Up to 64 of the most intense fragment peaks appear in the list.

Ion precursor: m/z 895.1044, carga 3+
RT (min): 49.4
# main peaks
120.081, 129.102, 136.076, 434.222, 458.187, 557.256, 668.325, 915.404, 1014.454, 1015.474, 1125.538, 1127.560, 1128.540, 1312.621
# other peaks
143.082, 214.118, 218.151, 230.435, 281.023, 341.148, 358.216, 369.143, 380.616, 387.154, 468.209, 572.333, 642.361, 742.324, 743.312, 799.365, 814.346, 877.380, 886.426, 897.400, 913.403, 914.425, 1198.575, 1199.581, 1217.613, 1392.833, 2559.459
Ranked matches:
1. AAEDAVGEATPIFVNAITNMSFTDAK (confident, 99%)
Chemical formula: C117H183N29O41S; Theoretical neutral mass: 2682.2847 Da; Intensity explained: 65%; Backbone bonds with an ion: 16 of 25; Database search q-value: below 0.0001; Protein match: DUF4197 domain-containing protein (Celly_0384, F0RI93); Protein positions: 103-128; Observed mass: 2682.291 Da; Stretches of unproven order: E3-D4, G7-E8, P11-I12, F13-V14, A16-I17, S21-F22, T23-D24, A25-K26
Matched peaks: 1014.454: y9+; 120.081: immonium F; 1312.621: y12+; 557.256: b6+; 668.325: y6+; 458.187: b5+; 915.404: b10+; 129.102: y1-H2O+; 434.222: y4+; 1125.538: b12+; 913.403: y8+; 1199.581: y11+ isotope; 897.400: b10-H2O+; 387.154: b4+; 1198.575: y11+; 799.365: y7+; 143.082: b2+; 642.361: internal-PIFVNA; 814.346: b9+; 218.151: y2+; 369.143: b4-H2O+; 743.312: b8+; 214.118: internal-VN

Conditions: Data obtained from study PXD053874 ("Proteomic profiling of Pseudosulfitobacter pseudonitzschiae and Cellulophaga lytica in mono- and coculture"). Species in the dataset: Cellulophaga lytica and Pseudosulfitobacter pseudonitzschiae. The sample: material: cells from agar colonies; medium: RMAR agar (1.2% agar). Digestion: trypsin. The measurements used Orbitrap Exploris 480 as the mass spectrometer and HCD for fragmentation.